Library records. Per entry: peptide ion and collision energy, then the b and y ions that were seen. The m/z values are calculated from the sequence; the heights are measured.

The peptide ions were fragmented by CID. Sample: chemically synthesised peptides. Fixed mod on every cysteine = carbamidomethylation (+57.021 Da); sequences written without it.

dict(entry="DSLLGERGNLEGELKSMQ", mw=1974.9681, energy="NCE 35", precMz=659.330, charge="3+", x=[203.066, 247.126, 278.117, 303.668, 316.150, 365.149, 368.189, 386.203, 396.700, 429.234, 461.221, 471.736, 486.256, 493.244, 517.763, 528.278, 574.784, 592.799, 603.295, 606.328, 615.298, 621.310, 681.346, 685.831, 735.371, 742.373, 745.867, 771.400, 774.378, 792.392, 806.420, 828.421, 830.920, 849.936, 887.462, 915.457, 921.435, 942.464, 1034.519, 1055.548, 1184.591, 1205.583, 1241.612, 1370.655, 1483.739], i=[1, 1, 1, 1, 12, 2, 1, 1, 2, 10, 4, 3, 3, 12, 6, 17, 3, 34, 4, 16, 7, 16, 4, 13, 7, 12, 9, 3, 100, 42, 9, 2, 54, 9, 11, 52, 13, 4, 2, 5, 1, 1, 1, 1, 1], ion=["b2+", "y4++", "y2+", "y5++", "b3+", "y3+", "y6++", "b7++", "y7++", "b4+", "y8++", "b9++", "b5+", "y4+", "y9++", "b10++", "y10++", "b11++", "y11++", "y5+", "b6+", "b12++", "y12++", "b13++", "y6+", "b14++", "y13++", "b7+", "y14++", "y7+", "b15++", "b8+", "y15++", "b16++", "y16++", "b17++", "y8+", "b9+", "y9+", "b10+", "b11+", "y11+", "b12+", "b13+", "b14+"])

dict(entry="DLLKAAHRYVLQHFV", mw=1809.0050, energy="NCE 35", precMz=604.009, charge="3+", x=[229.118, 265.155, 271.171, 322.182, 342.202, 375.219, 402.214, 453.248, 453.269, 470.297, 530.272, 531.298, 534.801, 541.334, 584.335, 612.372, 635.346, 640.877, 643.356, 670.865, 704.907, 734.912, 742.425, 749.430, 773.436, 791.454, 846.970, 847.996, 905.488, 905.532, 1061.589, 1068.595, 1167.663, 1198.648, 1269.685, 1280.747, 1408.806], i=[6, 9, 1, 1, 2, 1, 5, 3, 3, 4, 3, 9, 2, 4, 6, 4, 7, 5, 2, 26, 70, 29, 9, 2, 100, 22, 4, 9, 2, 2, 1, 1, 1, 1, 1, 1, 1], ion=["b2+", "y2+", "b5++", "y5++", "b3+", "b7++", "y3+", "y7++", "b8++", "b4+", "y4+", "y8++", "b9++", "b5+", "b10++", "b6+", "y10++", "b11++", "y5+", "y11++", "b12++", "y12++", "y6+", "b7+", "b13++", "y13++", "b14++", "y14++", "y7+", "b8+", "y8+", "b9+", "b10+", "y9+", "y10+", "b11+", "b12+"])

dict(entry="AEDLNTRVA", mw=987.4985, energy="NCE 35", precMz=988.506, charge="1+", x=[316.114, 345.224, 429.198, 446.272, 543.241, 560.315, 644.289, 673.399, 788.426, 800.390, 899.458, 917.469], i=[1, 1, 2, 2, 4, 2, 2, 100, 42, 21, 10, 11], ion=["b3+", "y3+", "b4+", "y4+", "b5+", "y5+", "b6+", "y6+", "y7+", "b7+", "b8+", "y8+"])

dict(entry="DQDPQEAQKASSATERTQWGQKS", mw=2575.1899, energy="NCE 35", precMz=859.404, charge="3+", x=[244.093, 303.156, 359.120, 362.203, 367.185, 419.225, 456.173, 495.759, 556.254, 560.281, 584.231, 605.304, 610.805, 643.286, 646.323, 678.805, 689.839, 713.274, 729.329, 733.355, 733.363, 768.874, 784.311, 793.850, 832.921, 834.410, 871.901, 896.950, 912.369, 922.424, 932.469, 986.454, 990.512, 996.990, 1040.464, 1061.020, 1079.493, 1108.004, 1109.546, 1111.501, 1119.554, 1167.059, 1172.033, 1198.533, 1220.602, 1285.566, 1291.639, 1356.603, 1378.671, 1457.650, 1465.703, 1536.740, 1586.693, 1664.835, 1742.794, 1843.842, 1992.973], i=[1, 1, 4, 1, 1, 3, 1, 3, 1, 1, 2, 5, 1, 2, 2, 2, 4, 5, 4, 4, 4, 12, 5, 2, 8, 5, 2, 7, 4, 2, 24, 11, 3, 23, 1, 6, 10, 6, 100, 3, 2, 30, 32, 1, 1, 1, 1, 1, 1, 1, 1, 1, 1, 1, 1, 1, 1], ion=["b2+", "y5++", "b3+", "y3+", "y6++", "y4+", "b4+", "y8++", "b10++", "y9++", "b5+", "y5+", "y10++", "b12++", "y11++", "b13++", "y12++", "b6+", "b14++", "y13++", "y6+", "y14++", "b7+", "b15++", "y15++", "y7+", "b16++", "y16++", "b8+", "b17++", "y17++", "b18++", "y8+", "y18++", "b9+", "y19++", "b19++", "b20++", "y20++", "b10+", "y9+", "y21++", "b21++", "b11+", "y10+", "b12+", "y11+", "b13+", "y12+", "b14+", "y13+", "y14+", "b15+", "y15+", "b16+", "b17+", "y18+"])

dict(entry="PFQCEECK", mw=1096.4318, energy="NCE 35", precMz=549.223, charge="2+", x=[245.128, 283.118, 307.143, 363.133, 373.187, 427.163, 436.186, 500.697, 533.218, 565.229, 662.260, 725.259, 791.303, 853.318, 951.333, 1000.386], i=[29, 1, 46, 2, 24, 6, 14, 19, 9, 11, 11, 63, 27, 100, 11, 36], ion=["b2+", "y4++", "y2+", "y5++", "b3+", "y6++", "y3+", "y7++", "b4+", "y4+", "b5+", "y5+", "b6+", "y6+", "b7+", "y7+"])

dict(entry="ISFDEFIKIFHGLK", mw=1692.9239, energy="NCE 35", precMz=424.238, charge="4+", x=[130.602, 147.113, 152.097, 159.113, 201.120, 201.123, 227.642, 238.815, 260.197, 301.176, 317.218, 319.208, 348.192, 357.719, 368.231, 411.245, 449.587, 454.277, 459.912, 463.219, 478.308, 490.758, 498.610, 527.621, 547.300, 551.842, 592.261, 601.346, 616.364, 673.877, 689.364, 714.430, 717.874, 739.330, 747.411, 842.525, 852.414, 955.609, 980.509, 1093.593], i=[1, 1, 1, 1, 6, 6, 1, 1, 1, 1, 1, 1, 1, 1, 3, 2, 3, 1, 1, 1, 1, 1, 100, 90, 1, 3, 1, 1, 4, 32, 1, 1, 1, 1, 1, 1, 1, 1, 1, 1], ion=["y2++", "y1+", "y4+++", "y3++", "y5+++", "b2+", "y4++", "y6+++", "y2+", "y5++", "y3+", "y8+++", "b3+", "y6++", "y9+++", "y10+++", "y11+++", "y4+", "b11+++", "b4+", "y8++", "b8++", "y12+++", "y13+++", "b9++", "y9++", "b5+", "y5+", "y10++", "y11++", "b11++", "y6+", "b12++", "b6+", "y12++", "y7+", "b7+", "y8+", "b8+", "b9+"])

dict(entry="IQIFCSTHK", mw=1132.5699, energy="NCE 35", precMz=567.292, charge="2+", x=[242.150, 284.172, 316.645, 355.234, 385.219, 390.179, 446.721, 472.251, 494.239, 502.302, 510.750, 632.282, 662.333, 749.365, 779.350, 850.413, 892.435, 987.472, 1020.493], i=[37, 3, 1, 11, 2, 4, 7, 12, 3, 21, 14, 16, 5, 1, 51, 6, 100, 16, 2], ion=["b2+", "y2+", "y5++", "b3+", "y3+", "y6++", "y7++", "y4+", "b8++", "b4+", "y8++", "y5+", "b5+", "b6+", "y6+", "b7+", "y7+", "b8+", "y8+"])

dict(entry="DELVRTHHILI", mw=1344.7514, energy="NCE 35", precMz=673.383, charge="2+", x=[245.077, 245.186, 307.169, 358.161, 358.270, 367.221, 426.222, 445.272, 457.229, 494.752, 494.806, 495.329, 551.294, 551.348, 607.836, 613.330, 615.870, 632.388, 714.378, 733.436, 851.437, 889.537, 988.496, 988.605, 1101.580, 1101.689, 1214.664, 1230.732], i=[3, 3, 1, 3, 3, 1, 1, 1, 1, 85, 85, 85, 100, 100, 47, 5, 12, 3, 3, 2, 29, 4, 12, 12, 3, 3, 1, 1], ion=["b2+", "y2+", "b5++", "b3+", "y3+", "y6++", "b7++", "y7++", "b4+", "b8++", "y8++", "y4+", "b9++", "y9++", "b10++", "b5+", "y10++", "y5+", "b6+", "y6+", "b7+", "y7+", "b8+", "y8+", "b9+", "y9+", "b10+", "y10+"])

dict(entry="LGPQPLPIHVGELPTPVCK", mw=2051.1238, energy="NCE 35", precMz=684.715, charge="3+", x=[252.136, 268.166, 307.143, 351.186, 396.224, 406.212, 407.728, 472.250, 477.282, 493.277, 503.265, 526.816, 550.294, 555.327, 604.312, 606.361, 618.824, 619.848, 675.366, 676.390, 701.365, 703.414, 723.892, 724.917, 775.440, 780.434, 814.449, 816.498, 823.967, 828.961, 873.501, 892.990, 941.516, 943.492, 953.516, 953.557, 970.027, 1000.513, 1052.625, 1099.582, 1109.647, 1236.641, 1238.689, 1349.725, 1351.773, 1446.777, 1448.826], i=[1, 1, 1, 2, 7, 1, 1, 1, 4, 1, 3, 2, 1, 2, 1, 4, 3, 7, 2, 9, 16, 2, 13, 5, 3, 1, 2, 2, 1, 100, 2, 1, 3, 1, 3, 3, 2, 6, 1, 2, 1, 1, 1, 1, 1, 1, 1], ion=["y4++", "b3+", "y2+", "y6++", "b4+", "y3+", "y7++", "y8++", "b9++", "b5+", "y4+", "b10++", "y10++", "b11++", "y5+", "b6+", "y11++", "b12++", "y12++", "b13++", "y6+", "b7+", "y13++", "b14++", "b15++", "y14++", "y7+", "b8+", "b16++", "y15++", "b17++", "y16++", "y17++", "y8+", "b18++", "b9+", "y18++", "y9+", "b10+", "y10+", "b11+", "y11+", "b12+", "y12+", "b13+", "y13+", "b14+"])

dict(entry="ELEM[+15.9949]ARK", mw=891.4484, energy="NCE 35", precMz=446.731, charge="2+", x=[147.113, 243.134, 261.147, 303.214, 325.668, 372.177, 374.251, 382.210, 519.212, 521.286, 650.329, 746.350, 763.413], i=[24, 25, 28, 10, 21, 14, 14, 100, 24, 49, 81, 41, 9], ion=["y1+", "b2+", "y4++", "y2+", "y5++", "b3+", "y3+", "y6++", "b4+", "y4+", "y5+", "b6+", "y6+"])

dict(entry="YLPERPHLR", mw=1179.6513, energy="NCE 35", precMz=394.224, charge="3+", x=[175.119, 213.135, 261.661, 277.155, 288.203, 330.179, 339.712, 374.207, 404.233, 425.262, 452.759, 503.250, 509.301, 522.315, 659.351, 678.416, 807.458], i=[1, 1, 1, 24, 1, 1, 2, 1, 1, 1, 100, 1, 1, 1, 1, 1, 1], ion=["y1+", "y3++", "y4++", "b2+", "y2+", "b5++", "y5++", "b3+", "y6++", "y3+", "y7++", "b4+", "y8++", "y4+", "b5+", "y5+", "y6+"])